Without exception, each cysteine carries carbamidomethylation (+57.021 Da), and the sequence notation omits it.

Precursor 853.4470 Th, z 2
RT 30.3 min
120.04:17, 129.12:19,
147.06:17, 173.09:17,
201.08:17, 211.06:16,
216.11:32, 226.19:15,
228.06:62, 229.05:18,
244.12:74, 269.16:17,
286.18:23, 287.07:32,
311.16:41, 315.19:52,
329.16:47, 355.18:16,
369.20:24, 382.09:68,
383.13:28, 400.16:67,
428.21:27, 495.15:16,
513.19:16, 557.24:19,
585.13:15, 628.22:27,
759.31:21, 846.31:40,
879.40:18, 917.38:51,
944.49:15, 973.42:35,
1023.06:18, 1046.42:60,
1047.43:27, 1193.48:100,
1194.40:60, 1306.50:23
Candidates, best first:
  INTAIFEASMAEIAPK	confident
Elemental formula: C76H124N18O24S; Calculated monoisotopic mass: 1704.8757 Da; Mass error: +2.2 ppm; Explained intensity: 74%; Cleavages seen: 14 of 15; Source protein: LD26477p (Vostok, Q7K4R2); Protein positions: 395-410; Organism: Drosophila melanogaster; Residues whose order the peaks leave open: I1-N2
Explained peaks: 120.04 [imm F], 129.12 [y1-H2O], 147.06 [y1], 211.06 [b2-NH3], 228.06 [b2], 244.12 [y2], 311.16 [b3-H2O], 315.19 [y3], 329.16 [b3], 382.09 [b4-H2O], 400.16 [b4], 428.21 [y4], 495.15 [b5-H2O], 513.19 [b5], 557.24 [y5], 628.22 [y6], 759.31 [y7], 846.31 [y8], 917.38 [y9], 1046.42 [y10], 1047.43 [y10 iso1], 1193.48 [y11], 1194.40 [y11 iso1], 1306.50 [y12]

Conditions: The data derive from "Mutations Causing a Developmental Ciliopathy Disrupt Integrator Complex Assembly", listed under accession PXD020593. Species in the dataset: Drosophila melanogaster and Homo sapiens. Sample conditions: strain: S2. Enzyme: trypsin. MS instrument: Orbitrap Fusion. Fragment tolerance: 0.5 m/z.